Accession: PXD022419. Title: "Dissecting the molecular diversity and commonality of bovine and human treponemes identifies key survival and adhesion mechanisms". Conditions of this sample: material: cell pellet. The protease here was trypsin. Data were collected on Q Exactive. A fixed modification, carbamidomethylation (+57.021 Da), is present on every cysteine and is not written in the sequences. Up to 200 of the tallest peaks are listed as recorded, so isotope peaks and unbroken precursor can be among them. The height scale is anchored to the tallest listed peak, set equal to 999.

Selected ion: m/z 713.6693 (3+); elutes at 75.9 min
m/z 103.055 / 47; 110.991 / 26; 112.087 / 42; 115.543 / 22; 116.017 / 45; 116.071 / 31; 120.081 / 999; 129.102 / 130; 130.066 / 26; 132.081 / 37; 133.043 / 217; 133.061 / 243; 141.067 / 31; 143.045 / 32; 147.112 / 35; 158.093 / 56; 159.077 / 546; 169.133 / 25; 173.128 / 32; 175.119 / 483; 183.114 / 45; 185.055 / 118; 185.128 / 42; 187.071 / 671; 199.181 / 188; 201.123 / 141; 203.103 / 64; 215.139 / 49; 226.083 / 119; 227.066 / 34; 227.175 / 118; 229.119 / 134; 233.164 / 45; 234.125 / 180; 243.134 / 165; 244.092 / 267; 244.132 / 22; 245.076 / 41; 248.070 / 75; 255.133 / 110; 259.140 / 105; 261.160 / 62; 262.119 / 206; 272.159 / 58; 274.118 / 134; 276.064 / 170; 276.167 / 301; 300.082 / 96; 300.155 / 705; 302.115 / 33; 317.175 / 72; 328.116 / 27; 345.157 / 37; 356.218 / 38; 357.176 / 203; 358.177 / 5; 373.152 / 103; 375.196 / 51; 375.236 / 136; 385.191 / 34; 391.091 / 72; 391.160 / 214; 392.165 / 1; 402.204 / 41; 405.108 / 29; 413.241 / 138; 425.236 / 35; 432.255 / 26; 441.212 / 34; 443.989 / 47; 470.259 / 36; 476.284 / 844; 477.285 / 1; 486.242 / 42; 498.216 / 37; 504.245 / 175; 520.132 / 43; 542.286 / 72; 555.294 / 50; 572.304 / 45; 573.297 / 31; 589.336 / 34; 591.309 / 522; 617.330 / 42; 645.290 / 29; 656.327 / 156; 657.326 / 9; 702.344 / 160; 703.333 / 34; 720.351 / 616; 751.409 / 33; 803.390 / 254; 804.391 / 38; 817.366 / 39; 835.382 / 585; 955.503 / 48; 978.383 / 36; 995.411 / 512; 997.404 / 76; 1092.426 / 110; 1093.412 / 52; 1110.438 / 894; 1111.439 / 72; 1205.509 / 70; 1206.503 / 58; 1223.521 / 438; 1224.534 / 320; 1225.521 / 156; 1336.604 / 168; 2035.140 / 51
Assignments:
* 175.119 = y1 +R
* 276.167 = y2 +T
* 375.236 = y3 +V
* 476.284 = y4 +T
* 591.309 = y5 +D
* 720.351 = y6 +E
* 835.382 = y7 +D
* 995.411 = y8 +C
* 1110.438 = y9 +D
* 1223.521 = y10 +L
* 1336.604 = y11 +I
* 187.071 = b2 +DA
* 300.155 = b3 +L
* 413.241 = b4 +L
* 542.286 = b5 +E
* 656.327 = b6 +N
* 803.390 = b7 +F
* 158.093 = y1-NH3
* 259.140 = y2-NH3
* 573.297 = y5-H2O
* 702.344 = y6-H2O
* 703.333 = y6-NH3
* 817.366 = y7-H2O
* 978.383 = y8-NH3
* 1092.426 = y9-H2O
* 1093.412 = y9-NH3
* 1205.509 = y10-H2O
* 159.077 = a2
* 272.159 = a3
* 173.128 = internal-TV-CO
* 183.114 = internal-TV-H2O
* 185.128 = internal-AL
* 199.181 = internal-LL-CO
* 201.123 = internal-TV
* 215.139 = internal-LE-CO
* 226.083 = internal-EN-H2O
* 227.066 = internal-DE-H2O
* 227.175 = internal-LL
* 229.119 = internal-LD
* 233.164 = internal-FI-CO
* 234.125 = internal-NF-CO
* 243.134 = internal-LE
* 244.092 = internal-EN
* 245.076 = internal-DE
* 248.070 = internal-DC-CO
* 261.160 = internal-FI
* 262.119 = internal-NF
* 276.064 = internal-DC
* 356.218 = internal-LLE
* 357.176 = internal-LEN
* 373.152 = internal-ENF-H2O
* 391.091 = internal-DCD
* 391.160 = internal-ENF
* 405.108 = internal-CDE
* 470.259 = internal-LLEN
* 504.245 = internal-LENF
* 520.132 = internal-DCDE
* 112.087 = immonium R-NH3
* 120.081 = immonium F
* 133.043 = immonium C(cam)
* 358.177 = internal-LEN M+1
* 392.165 = internal-ENF M+1
* 477.285 = y4 M+1
* 657.326 = b6 M+1
* 804.391 = b7 M+1
* 1111.439 = y9 M+1
* 1206.503 = y10-H2O M+1
* 1224.534 = y10 M+1
Suggested sequence: DALLENFILDCDEDTVTR
Estimated confidence: 99%
Lower-ranked matches: none close
PTMs: only the fixed ones
Share of listed intensity explained: 85%
Backbone bonds with an ion: 16 of 17
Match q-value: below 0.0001
Protein: Transcription elongation factor GreA (greA, A0A0B7GV08)
Position in protein: 676-693